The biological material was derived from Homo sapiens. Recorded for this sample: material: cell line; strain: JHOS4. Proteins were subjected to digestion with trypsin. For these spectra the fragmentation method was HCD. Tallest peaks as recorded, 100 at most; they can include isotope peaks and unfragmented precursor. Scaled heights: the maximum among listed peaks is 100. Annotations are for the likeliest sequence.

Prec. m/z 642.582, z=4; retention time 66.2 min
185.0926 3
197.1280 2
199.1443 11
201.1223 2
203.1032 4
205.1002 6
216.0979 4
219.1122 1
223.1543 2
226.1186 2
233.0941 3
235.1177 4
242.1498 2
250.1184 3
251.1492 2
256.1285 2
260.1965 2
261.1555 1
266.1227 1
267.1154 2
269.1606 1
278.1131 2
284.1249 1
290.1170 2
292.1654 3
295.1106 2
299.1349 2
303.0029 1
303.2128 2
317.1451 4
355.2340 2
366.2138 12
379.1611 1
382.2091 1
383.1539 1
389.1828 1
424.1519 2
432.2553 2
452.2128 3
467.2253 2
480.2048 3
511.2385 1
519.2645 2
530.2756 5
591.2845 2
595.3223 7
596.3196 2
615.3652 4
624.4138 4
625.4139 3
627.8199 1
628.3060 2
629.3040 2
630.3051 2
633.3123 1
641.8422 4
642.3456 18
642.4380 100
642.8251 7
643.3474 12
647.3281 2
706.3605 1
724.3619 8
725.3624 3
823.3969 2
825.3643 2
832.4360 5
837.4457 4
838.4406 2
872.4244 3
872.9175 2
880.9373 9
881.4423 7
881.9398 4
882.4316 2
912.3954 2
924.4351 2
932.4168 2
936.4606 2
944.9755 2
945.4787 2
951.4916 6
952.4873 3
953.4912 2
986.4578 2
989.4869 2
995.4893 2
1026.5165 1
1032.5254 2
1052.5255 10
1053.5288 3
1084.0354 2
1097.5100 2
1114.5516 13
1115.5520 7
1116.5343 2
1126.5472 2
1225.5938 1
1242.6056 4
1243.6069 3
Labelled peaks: b_2 = 199.14 | int. TTN-H2O = 299.13 | y_2 = 303.21 | int. TTN = 317.15 | int. TNY = 379.16 | int. PVAN = 382.21 | y_3 = 432.26 | int. TTNY = 480.20 | int. PVANH = 519.26 | y_4 = 595.32 | int. PVANHQ = 647.33 | y_5 = 724.36 | y_5 M+1 = 725.36 | y_13-H2O(2+) = 823.40 | y_6 = 837.45 | y_14-NH3(2+) = 872.42 | y_14(2+) = 880.94 | y_14(2+) M+1 = 881.44 | y_14(2+) M+2 = 881.94 | y_15(2+) = 944.98 | y_15(2+) M+1 = 945.48 | y_7 = 951.49 | y_7 M+1 = 952.49 | y_7 M+2 = 953.49 | y_16(2+) = 1026.52 | y_8 = 1114.55 | y_8 M+1 = 1115.55 | y_9-NH3 = 1225.59 | y_9 = 1242.61 | y_9 M+1 = 1243.61
Match: VVTTNYKPVANHQYNIEYERK selected as M+1 (fair); VVTTN[+0.9840]YKPVANHQYNIEYERK (speculative)
Either deamidation, or the instrument picked a heavier isotope.
Organism: Homo sapiens; Measured neutral mass: 2566.299 Da (M+1 peak)